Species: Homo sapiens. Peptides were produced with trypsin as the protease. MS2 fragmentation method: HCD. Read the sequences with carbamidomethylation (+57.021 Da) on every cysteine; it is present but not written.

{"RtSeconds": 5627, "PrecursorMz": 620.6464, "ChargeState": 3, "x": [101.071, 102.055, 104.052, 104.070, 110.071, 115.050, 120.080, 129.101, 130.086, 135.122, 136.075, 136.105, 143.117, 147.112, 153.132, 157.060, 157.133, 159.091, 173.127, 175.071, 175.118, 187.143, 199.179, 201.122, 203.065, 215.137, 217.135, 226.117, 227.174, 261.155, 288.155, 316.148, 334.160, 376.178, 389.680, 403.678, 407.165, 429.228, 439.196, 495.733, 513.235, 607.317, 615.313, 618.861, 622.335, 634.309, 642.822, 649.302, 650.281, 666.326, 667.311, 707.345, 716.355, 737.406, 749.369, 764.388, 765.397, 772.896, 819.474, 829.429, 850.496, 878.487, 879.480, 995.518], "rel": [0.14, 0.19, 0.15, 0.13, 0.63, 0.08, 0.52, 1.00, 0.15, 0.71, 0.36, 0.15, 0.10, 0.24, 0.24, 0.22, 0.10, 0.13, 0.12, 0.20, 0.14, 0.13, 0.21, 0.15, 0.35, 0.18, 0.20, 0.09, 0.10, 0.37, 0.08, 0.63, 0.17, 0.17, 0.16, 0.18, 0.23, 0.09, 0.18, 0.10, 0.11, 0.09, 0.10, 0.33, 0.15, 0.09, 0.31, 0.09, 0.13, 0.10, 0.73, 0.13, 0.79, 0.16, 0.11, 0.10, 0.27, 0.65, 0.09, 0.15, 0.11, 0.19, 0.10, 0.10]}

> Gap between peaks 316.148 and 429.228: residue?
Delta = 113.080; match: leucine or isoleucine (L/I) (residue mass 113.084).

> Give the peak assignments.
147.112,y1+ +K
261.155,y2+ +N
376.178,y3+ +D
513.235,y4+ +H
667.311,y6+ +PG
334.160,y6++
642.822,y11++
716.355,y12++ +F
772.896,y13++ +I
203.065,b2+ +SD
316.148,b3+ +I
429.228,b4+ +I
129.101,y1-H2O+
130.086,y1-NH3+
649.302,y6-H2O+
650.281,y6-NH3+
634.309,y11-NH3++
707.345,y12-H2O++
764.388,y13-NH3++
175.071,a2+
288.155,a3+
199.179,internal II-CO
227.174,internal II
407.165,internal PGHD
101.071,imm Q
110.071,imm H
120.080,imm F

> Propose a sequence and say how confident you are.
SDIIFFQRSVPGHDNK
Posterior probability: 0.99

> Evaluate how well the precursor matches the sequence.
theoretical_mz=620.6515; error=-8.2 ppm.

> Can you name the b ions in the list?
b2, b3 and b4.

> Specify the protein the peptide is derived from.
Interleukin-18 (IL18, Q14116), residues 133 to 148.